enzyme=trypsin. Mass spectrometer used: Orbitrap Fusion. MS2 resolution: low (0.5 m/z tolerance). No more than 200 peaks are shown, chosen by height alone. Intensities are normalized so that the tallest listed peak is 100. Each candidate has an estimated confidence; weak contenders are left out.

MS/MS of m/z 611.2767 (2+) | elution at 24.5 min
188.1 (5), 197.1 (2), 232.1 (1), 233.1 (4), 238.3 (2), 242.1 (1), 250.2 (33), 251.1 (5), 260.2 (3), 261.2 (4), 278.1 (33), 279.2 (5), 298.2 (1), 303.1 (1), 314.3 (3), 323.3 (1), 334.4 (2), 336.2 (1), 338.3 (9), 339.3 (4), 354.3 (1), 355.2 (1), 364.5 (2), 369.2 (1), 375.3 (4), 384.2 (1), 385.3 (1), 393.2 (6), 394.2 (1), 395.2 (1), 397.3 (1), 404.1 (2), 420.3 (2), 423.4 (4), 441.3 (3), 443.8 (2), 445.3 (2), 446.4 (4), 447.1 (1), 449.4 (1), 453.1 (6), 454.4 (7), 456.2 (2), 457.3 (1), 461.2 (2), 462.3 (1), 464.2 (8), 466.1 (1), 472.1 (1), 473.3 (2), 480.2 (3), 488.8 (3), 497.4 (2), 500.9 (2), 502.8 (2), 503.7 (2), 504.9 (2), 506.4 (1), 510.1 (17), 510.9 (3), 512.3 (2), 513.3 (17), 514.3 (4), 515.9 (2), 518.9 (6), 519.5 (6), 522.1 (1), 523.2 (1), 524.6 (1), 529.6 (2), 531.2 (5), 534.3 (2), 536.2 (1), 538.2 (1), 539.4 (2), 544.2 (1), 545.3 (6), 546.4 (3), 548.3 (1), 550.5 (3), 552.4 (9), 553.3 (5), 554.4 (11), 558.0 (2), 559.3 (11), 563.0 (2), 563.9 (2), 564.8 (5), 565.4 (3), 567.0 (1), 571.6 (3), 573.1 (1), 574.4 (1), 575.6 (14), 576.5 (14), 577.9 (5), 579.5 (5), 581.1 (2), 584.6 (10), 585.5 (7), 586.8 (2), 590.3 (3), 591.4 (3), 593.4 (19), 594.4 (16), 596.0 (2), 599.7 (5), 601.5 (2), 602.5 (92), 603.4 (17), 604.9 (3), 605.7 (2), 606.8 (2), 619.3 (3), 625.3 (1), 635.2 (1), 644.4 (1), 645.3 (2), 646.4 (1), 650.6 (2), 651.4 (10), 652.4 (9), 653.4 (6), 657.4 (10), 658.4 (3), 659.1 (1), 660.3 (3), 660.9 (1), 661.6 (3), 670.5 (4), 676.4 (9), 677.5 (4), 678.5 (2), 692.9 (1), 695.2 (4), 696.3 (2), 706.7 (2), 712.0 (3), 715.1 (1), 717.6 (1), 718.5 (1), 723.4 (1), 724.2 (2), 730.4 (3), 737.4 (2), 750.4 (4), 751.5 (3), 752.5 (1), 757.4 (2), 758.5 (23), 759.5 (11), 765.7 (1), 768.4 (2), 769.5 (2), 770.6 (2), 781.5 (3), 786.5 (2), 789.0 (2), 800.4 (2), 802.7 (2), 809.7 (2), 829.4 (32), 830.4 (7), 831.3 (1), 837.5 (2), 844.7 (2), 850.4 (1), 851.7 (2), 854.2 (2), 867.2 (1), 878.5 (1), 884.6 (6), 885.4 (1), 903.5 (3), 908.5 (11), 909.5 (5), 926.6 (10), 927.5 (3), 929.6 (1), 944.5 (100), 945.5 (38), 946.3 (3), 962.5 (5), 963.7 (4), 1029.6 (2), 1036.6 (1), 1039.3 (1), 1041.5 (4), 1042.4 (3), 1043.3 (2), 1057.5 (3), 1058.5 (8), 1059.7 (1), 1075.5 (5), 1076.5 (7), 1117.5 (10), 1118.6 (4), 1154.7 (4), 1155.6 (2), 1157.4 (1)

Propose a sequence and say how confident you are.
NYDATM(ox)SYLK [very strong]

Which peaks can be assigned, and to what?
423.4 y3+, 510.1 y4+, 657.4 y5+, 758.5 y6+, 829.4 y7+, 944.5 y8+, 554.4 y9++, 278.1 b2+, 393.2 b3+, 464.2 b4+, 1075.5 b9+, 926.6 y8-H2O+, 261.2 b2-NH3+, 1057.5 b9-H2O+, 1058.5 b9-NH3+, 250.2 a2+, 602.5 precursor-H2O++, 394.2 b3+ isotope, 658.4 y5+ isotope, 759.5 y6+ isotope, 830.4 y7+ isotope, 945.5 y8+ isotope

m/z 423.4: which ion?
The signal at m/z 423.4 is annotated y3+: the last 3 residues (YLK), charge 1+.

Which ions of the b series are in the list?
b2, b3, b4 and b9.

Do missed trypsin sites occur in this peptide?
No.